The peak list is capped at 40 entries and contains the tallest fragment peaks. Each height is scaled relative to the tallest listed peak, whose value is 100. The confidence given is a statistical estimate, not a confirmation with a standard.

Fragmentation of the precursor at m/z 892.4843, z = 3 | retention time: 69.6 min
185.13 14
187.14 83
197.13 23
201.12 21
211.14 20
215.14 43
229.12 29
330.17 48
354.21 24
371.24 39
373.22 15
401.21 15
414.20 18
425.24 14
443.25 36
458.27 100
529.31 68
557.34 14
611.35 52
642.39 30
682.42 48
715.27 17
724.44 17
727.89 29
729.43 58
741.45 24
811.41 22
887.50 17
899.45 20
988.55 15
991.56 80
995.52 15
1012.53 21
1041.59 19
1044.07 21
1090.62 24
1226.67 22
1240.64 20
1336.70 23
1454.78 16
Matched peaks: 185.13 = internal-LA; 187.14 = a2; 197.13 = b2-H2O; 201.12 = internal-SL; 215.14 = b2; 229.12 = internal-ID; 330.17 = b3; 354.21 = y3-NH3; 371.24 = y3; 414.20 = internal-DLGQ; 425.24 = b4-H2O; 443.25 = b4; 458.27 = y4; 529.31 = y5; 642.39 = y6; 727.89 = b13 2+; 729.43 = y7; 991.56 = y9; 1041.59 = b9; 1090.62 = y10; 1226.67 = b11; 1336.70 = y12; 1454.78 = b13
Proposed sequence: TIDLIKEDLGQIDMVVYSLASPVR, 99%
Mods: none
Molecular formula: C119H199N29O38S
Calculated mass: 2674.4252 Da
Error: +2.2 ppm
Explained intensity: 70%
Backbone bonds with an ion: 14 of 23
Protein: Enoyl-[acyl-carrier-protein] reductase [NADH] (fabV, B6EHQ2)
Precursor neutral mass: 2674.431 Da
Order not shown by the fragments: T1-I2, I5-L9, G10-Q11, V16-Y17, P22-R24

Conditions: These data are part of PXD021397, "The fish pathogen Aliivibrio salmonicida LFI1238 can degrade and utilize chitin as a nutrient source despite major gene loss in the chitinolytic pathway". The specimen is from Aliivibrio salmonicida LFI1238. Experimental condition: strain: LFI1238; medium: minimal medium with 1% beta-chitin as sole carbon source; time: mid-exponential phase. Proteins were subjected to digestion with trypsin. Precursors were fragmented using HCD; instrument: Q Exactive.